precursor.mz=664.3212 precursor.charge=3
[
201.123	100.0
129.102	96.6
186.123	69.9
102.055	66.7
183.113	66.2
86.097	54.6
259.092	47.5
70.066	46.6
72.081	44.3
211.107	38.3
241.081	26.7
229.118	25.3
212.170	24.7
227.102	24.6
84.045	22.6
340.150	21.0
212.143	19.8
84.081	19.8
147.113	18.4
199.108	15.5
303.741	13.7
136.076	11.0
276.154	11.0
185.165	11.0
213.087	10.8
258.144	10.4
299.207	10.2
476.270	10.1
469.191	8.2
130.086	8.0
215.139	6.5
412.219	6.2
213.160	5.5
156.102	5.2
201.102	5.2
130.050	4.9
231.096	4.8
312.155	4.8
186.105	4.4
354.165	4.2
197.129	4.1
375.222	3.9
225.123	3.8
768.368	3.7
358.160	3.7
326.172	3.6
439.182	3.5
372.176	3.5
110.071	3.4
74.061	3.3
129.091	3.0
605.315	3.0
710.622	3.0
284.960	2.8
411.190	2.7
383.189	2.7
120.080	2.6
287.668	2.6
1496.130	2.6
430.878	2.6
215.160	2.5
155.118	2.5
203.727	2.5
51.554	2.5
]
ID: EVEEIGKPEPDYETVEK (high)
Chemical formula: C87H135N19O34; Calculated monoisotopic mass: 1989.9419 Da; Mass error: -0.1 ppm; Matched intensity: 79%; Backbone bonds with an ion: 8 of 16; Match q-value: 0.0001; Neutral mass: 1989.942 Da
Fragment matches:
[
201.123	100.0 <a2>
129.102	96.6 <y1-18>
186.123	69.9 <internal GK>
102.055	66.7 <a1>
183.113	66.2 <unassigned>
86.097	54.6 <imm. L/I>
259.092	47.5 <internal EE>
70.066	46.6 <imm. P>
72.081	44.3 <imm. V>
211.107	38.3 <b2-18>
241.081	26.7 <internal EE-18>
229.118	25.3 <b2>
212.170	24.7 <unassigned>
227.102	24.6 <internal PE>
84.045	22.6 <imm. E-18>
340.150	21.0 <b3-18>
212.143	19.8 <unassigned>
84.081	19.8 <imm. K-17>
147.113	18.4 <y1>
199.108	15.5 <internal PE-28>
303.741	13.7 <unassigned>
136.076	11.0 <imm. Y>
276.154	11.0 <y2>
185.165	11.0 <unassigned>
213.087	10.8 <internal PD>
258.144	10.4 <y2-18>
299.207	10.2 <internal IGK>
476.270	10.1 <y4>
469.191	8.2 <b4-18>
130.086	8.0 <y1-17>
215.139	6.5 <unassigned>
412.219	6.2 <internal GKPE>
213.160	5.5 <unassigned>
156.102	5.2 <unassigned>
201.102	5.2 <unassigned>
130.050	4.9 <unassigned>
231.096	4.8 <internal ET>
312.155	4.8 <unassigned>
186.105	4.4 <unassigned>
354.165	4.2 <internal EEI-18>
197.129	4.1 <unassigned>
375.222	3.9 <y3>
225.123	3.8 <unassigned>
768.368	3.7 <y6>
358.160	3.7 <b3>
326.172	3.6 <unassigned>
439.182	3.5 <internal PEPD>
372.176	3.5 <internal EEI>
110.071	3.4 <unassigned>
74.061	3.3 <y1^2+>
129.091	3.0 <unassigned>
605.315	3.0 <y5>
710.622	3.0 <unassigned>
284.960	2.8 <unassigned>
411.190	2.7 <unassigned>
383.189	2.7 <unassigned>
120.080	2.6 <unassigned>
287.668	2.6 <unassigned>
1496.130	2.6 <unassigned>
430.878	2.6 <unassigned>
215.160	2.5 <unassigned>
155.118	2.5 <unassigned>
203.727	2.5 <unassigned>
51.554	2.5 <unassigned>
]

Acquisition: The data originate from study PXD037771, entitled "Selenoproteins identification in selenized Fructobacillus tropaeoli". Sample species: Fructobacillus tropaeoli. Sample details: strain: CRL 2034; material: cell-free extract; medium: MRSf; time: 24 h growth; extract: size-exclusion chromatography selenium peak fraction, trypsin digest. Proteins were subjected to digestion with trypsin. The instrument in this experiment was Q Exactive HF; ions were fragmented by HCD.